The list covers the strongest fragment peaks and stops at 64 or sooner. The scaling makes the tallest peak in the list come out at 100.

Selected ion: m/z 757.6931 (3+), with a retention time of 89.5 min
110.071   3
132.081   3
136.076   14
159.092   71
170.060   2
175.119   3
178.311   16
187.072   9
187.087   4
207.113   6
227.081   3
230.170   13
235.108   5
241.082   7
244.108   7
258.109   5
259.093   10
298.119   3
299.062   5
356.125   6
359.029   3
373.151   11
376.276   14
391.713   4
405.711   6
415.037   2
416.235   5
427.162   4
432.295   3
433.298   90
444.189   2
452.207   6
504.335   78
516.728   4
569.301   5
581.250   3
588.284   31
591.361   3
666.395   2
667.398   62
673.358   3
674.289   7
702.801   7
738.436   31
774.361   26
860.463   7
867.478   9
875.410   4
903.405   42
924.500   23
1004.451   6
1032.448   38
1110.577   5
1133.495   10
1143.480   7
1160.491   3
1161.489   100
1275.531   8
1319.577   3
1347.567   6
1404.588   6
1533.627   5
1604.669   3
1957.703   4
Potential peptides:
* [TMT6plex]-GEGDWEEEWGEAYAGK[TMT6plex] [firm, 99%]
Modified residues: a TMT 6/10/11-plex tag on the N-terminus and a TMT 6/10/11-plex tag on K16
Formula: C96[13C]8H145N21[15N]2O34
Calculated monoisotopic mass: 2270.0533 Da
Precursor error: +1.8 ppm
Intensity explained: 85%
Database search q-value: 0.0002
Peak labels: 136.08 -> immonium Y, 159.09 -> immonium W, 187.07 -> EG internal, 207.11 -> AY-CO internal, 230.17 -> intact tag, 235.11 -> AY internal, 241.08 -> EE-H2O internal, 244.11 -> WG internal, 258.11 -> GEA internal, 259.09 -> EE internal, 373.15 -> EWG internal, 376.28 -> y1, 416.24 -> b2, 433.30 -> y2, 444.19 -> WGEA internal, 504.34 -> y3, 588.28 -> b4, 667.40 -> y4, 738.44 -> y5, 774.36 -> b5, 867.48 -> y6, 875.41 -> a6, 903.41 -> b6, 924.50 -> y7, 1004.45 -> a7, 1032.45 -> b7, 1110.58 -> y8, 1133.50 -> a8, 1143.48 -> b8-H2O, 1161.49 -> b8, 1319.58 -> a9, 1347.57 -> b9, 1404.59 -> b10, 1533.63 -> b11, 1604.67 -> b12

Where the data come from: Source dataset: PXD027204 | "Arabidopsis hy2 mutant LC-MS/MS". Organism of origin: Arabidopsis thaliana. Recorded for this sample: strain: Col-4; material: seedlings; genotype: wild type; medium: half-strength Murashige and Skoog, 1% sucrose, agar; fraction: 5. Protein cleavage by trypsin. Note that the data were acquired on Orbitrap Fusion Lumos with HCD fragmentation.